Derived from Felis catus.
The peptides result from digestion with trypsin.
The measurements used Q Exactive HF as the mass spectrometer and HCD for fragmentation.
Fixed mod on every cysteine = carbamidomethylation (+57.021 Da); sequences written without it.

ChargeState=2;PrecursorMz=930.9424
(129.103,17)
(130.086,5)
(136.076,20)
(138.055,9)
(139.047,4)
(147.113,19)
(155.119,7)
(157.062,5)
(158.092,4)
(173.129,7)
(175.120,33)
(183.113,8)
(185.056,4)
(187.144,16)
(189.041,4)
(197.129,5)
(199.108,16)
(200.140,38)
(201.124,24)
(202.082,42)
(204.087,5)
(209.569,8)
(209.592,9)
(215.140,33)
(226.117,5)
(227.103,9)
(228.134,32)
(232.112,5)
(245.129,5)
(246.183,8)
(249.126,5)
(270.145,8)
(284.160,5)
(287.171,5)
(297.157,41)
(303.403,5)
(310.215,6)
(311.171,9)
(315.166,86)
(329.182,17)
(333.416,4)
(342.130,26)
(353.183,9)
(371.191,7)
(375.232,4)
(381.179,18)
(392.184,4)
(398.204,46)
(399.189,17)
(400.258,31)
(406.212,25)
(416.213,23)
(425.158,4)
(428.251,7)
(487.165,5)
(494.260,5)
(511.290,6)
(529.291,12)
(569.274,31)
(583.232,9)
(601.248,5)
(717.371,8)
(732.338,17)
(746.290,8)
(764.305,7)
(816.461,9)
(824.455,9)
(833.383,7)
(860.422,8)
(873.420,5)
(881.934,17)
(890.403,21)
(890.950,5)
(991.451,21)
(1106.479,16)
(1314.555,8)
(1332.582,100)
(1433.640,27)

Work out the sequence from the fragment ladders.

With a charge of 2+, the precursor at m/z 930.9424 amounts to 1859.870 Da as a neutral molecule.

The y ladder begins at 19.018 (water plus a proton) and is read from the C-terminus:
y1 147.113: +128.095 = K
y2 246.183: +99.070 = V
y3 406.212: +160.029 = C(+57.02)
y4 569.274: +163.062 = Y
y5 732.338: +163.064 = Y
y6 833.383: +101.045 = T
y7 890.403: +57.020 = G
y8 991.451: +101.048 = T
y9 1106.479: +115.028 = D
y11 1332.582: +226.103 = possibly E + P (order not shown)
y12 1433.640: +101.058 = T
Mass difference, last y ion to MH+: 427.24 = residues left unassigned

b series, read from the N-terminus, starting from a proton (1.007):
b2 201.124: +200.117 = possibly L/I + S, or T + V (order not shown)
b3 315.166: +114.042 = N
b4 428.251: +113.085 = L/I
b5 529.291: +101.040 = T

Reading, N- to C-terminus: <200.117>NLT<226.103>DTGTYYCVK (unresolved stretches are given as masses). Leu and Ile weigh the same, so both are written L.

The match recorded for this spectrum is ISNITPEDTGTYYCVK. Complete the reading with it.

The gap of 200.117 is IS, calculated 200.116.
The gap of 226.103 is PE, calculated 226.095.
Its calculated mass is 1859.861 Da, and the precursor gives 1859.870.

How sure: very strong
Peak annotations: {"y1-H2O": 129.103, "y1-NH3": 130.086, "imm. Y": 136.076, "y1": 147.113, "a2": 173.129, "b2-H2O": 183.113, "int. IT-CO": 187.144, "int. IT-H2O": 197.129, "int. TP": 199.108, "int. NI-CO": 200.140, "b2": 201.124, "int. SN": 202.082, "int. IT": 215.140, "int. PE": 227.103, "int. NI": 228.134, "y2": 246.183, "a3": 287.171, "b3-H2O": 297.157, "int. NIT-H2O": 311.171, "b3": 315.166, "int. NIT": 329.182, "int. PED": 342.130, "a4": 400.258, "y3": 406.212, "int. SNIT": 416.213, "b4": 428.251, "int. YYC": 487.165, "b5-H2O": 511.290, "b5": 529.291, "y4": 569.274, "int. PEDTGT": 601.248, "y5": 732.338, "y6": 833.383, "y7": 890.403, "y8": 991.451, "y9": 1106.479, "y11-H2O": 1314.555, "y11": 1332.582, "y12": 1433.640}